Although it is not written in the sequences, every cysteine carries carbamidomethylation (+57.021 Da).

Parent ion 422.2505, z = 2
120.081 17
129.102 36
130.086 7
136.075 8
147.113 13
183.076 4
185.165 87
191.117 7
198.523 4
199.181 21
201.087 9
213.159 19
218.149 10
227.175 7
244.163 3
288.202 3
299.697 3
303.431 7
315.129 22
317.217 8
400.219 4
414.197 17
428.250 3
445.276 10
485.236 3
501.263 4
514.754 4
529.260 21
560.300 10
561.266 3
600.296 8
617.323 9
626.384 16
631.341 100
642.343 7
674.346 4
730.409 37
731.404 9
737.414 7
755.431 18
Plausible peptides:
- IVADQVAK (confidence 99%)
Modified residues: none; Molecular formula: C37H66N10O12; Mass error: +0.3 ppm; Bonds covered: 7 of 7; Measured neutral mass: 842.486 Da
Peak assignments: 129.102 (y1-H2O); 130.086 (y1-NH3); 147.113 (y1); 185.165 (a2); 213.159 (b2); 218.149 (y2); 315.129 (int. ADQ); 317.217 (y3); 414.197 (int. VADQ); 428.250 (y4-NH3); 445.276 (y4); 560.300 (y5); 631.341 (y6); 730.409 (y7)

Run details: The peptides come from proteins digested with trypsin. Fragmentation = HCD.